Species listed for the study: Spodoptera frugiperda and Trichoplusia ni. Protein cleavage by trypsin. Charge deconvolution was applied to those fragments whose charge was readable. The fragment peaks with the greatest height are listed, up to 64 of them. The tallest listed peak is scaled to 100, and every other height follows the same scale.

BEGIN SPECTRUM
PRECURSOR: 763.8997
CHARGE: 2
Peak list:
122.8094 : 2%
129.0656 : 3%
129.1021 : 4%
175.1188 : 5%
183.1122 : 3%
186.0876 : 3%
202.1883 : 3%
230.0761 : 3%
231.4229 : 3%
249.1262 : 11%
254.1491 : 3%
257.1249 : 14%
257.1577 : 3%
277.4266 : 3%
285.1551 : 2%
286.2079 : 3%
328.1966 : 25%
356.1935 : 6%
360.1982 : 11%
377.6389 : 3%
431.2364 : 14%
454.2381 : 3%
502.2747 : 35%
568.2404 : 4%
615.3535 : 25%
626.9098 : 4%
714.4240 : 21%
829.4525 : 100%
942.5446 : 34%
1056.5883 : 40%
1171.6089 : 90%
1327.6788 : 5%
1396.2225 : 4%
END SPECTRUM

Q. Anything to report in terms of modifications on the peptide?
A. None to report.

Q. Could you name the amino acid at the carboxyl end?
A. Arginine, R.

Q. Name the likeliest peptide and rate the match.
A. AGAGVDNIDVIAAGQR
Match probability: 0.99

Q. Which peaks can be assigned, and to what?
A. 129.0656 b2, 175.1188 y1, 186.0876 internal GQ, 230.0761 internal DN, 257.1249 b4, 285.1551 internal GAGV, 328.1966 a5, 356.1935 b5, 360.1982 y3, 431.2364 y4, 502.2747 y5, 568.2404 b7-NH3, 615.3535 y6, 714.4240 y7, 829.4525 y8, 942.5446 y9, 1056.5883 y10, 1171.6089 y11, 1327.6788 y13

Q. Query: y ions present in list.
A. y1, y3, y4, y5, y6, y7, y8, y9, y10, y11 and y13.